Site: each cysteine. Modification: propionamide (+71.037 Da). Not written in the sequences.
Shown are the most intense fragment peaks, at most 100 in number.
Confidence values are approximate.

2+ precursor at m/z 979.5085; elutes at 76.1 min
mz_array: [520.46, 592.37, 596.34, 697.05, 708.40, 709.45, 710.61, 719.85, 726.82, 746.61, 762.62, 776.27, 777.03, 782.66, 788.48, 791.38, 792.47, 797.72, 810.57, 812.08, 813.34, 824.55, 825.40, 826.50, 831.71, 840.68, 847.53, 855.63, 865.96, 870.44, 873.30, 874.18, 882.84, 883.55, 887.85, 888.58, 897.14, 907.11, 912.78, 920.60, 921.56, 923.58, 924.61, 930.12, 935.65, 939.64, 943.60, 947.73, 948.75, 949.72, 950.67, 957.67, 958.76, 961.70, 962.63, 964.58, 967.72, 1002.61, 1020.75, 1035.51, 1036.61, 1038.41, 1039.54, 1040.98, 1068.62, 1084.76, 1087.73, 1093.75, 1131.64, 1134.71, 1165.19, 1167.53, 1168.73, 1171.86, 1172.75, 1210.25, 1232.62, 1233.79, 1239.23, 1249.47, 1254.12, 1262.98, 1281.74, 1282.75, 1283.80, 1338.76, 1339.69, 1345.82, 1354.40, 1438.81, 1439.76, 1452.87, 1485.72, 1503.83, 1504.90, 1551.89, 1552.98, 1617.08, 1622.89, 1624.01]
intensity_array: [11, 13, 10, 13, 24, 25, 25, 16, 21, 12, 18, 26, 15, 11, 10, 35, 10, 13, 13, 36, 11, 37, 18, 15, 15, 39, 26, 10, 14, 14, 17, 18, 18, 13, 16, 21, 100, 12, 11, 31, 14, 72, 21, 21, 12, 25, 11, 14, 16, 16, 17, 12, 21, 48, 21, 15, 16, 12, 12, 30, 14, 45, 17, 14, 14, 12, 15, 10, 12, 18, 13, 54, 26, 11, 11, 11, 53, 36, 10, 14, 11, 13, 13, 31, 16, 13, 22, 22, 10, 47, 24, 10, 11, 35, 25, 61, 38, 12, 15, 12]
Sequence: VPAAEKIDVDEN(deam)GVIAGLF (prob. 0.95)
Mods: deamidation on N12
Precursor mass error: -1.0 ppm
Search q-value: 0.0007
From protein: Formate--tetrahydrofolate ligase (fhs, Q189R2)
Position in protein: 540-558
Precursor neutral mass: 1957.002 Da
Residues the ladder does not order: P2-A4, E5-K6
Fragment annotation: 520.46 (y5), 791.38 (y8), 920.60 (y9), 1035.51 (y10), 1134.71 (y11), 1249.47 (y12), 810.57 (y15 2+), 930.12 (y18 2+), 596.34 (b6), 709.45 (b7), 824.55 (b8), 923.58 (b9), 1038.41 (b10), 1167.53 (b11), 1282.75 (b12), 1339.69 (b13), 1438.81 (b14), 1551.89 (b15), 1622.89 (b16), 812.08 (b16 2+), 840.68 (b17 2+), 897.14 (b18 2+), 792.47 (y8 isotope), 825.40 (b8 isotope), 921.56 (y9 isotope), 924.61 (b9 isotope), 1036.61 (y10 isotope), 1039.54 (b10 isotope), 1168.73 (b11 isotope), 1283.80 (b12 isotope), 1439.76 (b14 isotope), 1552.98 (b15 isotope), 1624.01 (b16 isotope)

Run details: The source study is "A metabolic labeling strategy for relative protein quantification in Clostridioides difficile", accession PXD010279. This sample is of Clostridioides difficile 630 origin. Cytosolic protein from sonicated cells, 14N sample mixed 1:1 with 15N heavy standard, SDS-PAGE with 10 gel slices, in-gel trypsin digestion, iRT peptides; nanoLC C18 80 min gradient, LTQ Orbitrap Velos Pro, top-20 DDA. Recorded for this sample: strain: 630Δerm; material: cells; extract: cytosolic protein fraction; medium: brain heart infusion (BHI) complex medium; time: late exponential phase; internal standard: 15N-labelled cells grown on 15N-CDCM. Proteins were proteolysed with trypsin. Spectra from LTQ Orbitrap Velos, fragmentation method CID. Fragment tolerance: 0.5 m/z.